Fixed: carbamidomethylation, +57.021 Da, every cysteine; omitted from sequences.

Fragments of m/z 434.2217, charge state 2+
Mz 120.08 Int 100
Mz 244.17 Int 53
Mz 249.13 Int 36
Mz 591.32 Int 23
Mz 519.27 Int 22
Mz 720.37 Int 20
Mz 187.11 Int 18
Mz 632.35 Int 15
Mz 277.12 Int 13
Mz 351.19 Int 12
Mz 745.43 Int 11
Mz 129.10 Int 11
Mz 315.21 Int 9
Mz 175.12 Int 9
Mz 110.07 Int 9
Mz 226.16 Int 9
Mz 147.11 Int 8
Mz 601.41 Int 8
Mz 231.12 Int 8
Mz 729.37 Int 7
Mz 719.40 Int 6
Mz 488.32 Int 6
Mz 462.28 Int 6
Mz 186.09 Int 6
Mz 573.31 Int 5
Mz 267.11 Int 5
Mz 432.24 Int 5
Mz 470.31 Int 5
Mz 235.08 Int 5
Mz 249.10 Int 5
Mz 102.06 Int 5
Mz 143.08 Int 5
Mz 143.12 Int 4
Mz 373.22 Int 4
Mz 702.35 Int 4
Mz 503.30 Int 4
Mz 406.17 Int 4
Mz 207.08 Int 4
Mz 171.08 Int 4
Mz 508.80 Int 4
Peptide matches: {"FEEFAPK": "high, 99%"}
Chemical formula: C42H58N8O12; Matched intensity: 62%; Bond coverage: 6 of 6; Species: Carnobacterium maltaromaticum; Residues the ladder does not order: none
Fragment matches: 102.06 Imm-E | 120.08 Imm-F | 129.10 y1-H2O+ | 147.11 y1+ | 226.16 y2-H2O+ | 244.17 y2+ | 249.13 a2+ | 277.12 b2+ | 315.21 y3+ | 406.17 b3+ | 462.28 y4+ | 573.31 y5-H2O+ | 591.32 y5+ | 702.35 y6-H2O+ | 720.37 y6+

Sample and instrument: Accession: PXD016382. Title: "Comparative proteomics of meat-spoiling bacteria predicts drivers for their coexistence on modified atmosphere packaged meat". Experimental condition: material: bacterial cells; medium: meat simulation medium; time: exponential growth phase. The protease here was trypsin. Peptides were fragmented with HCD and the spectra were recorded on Q Exactive HF-X.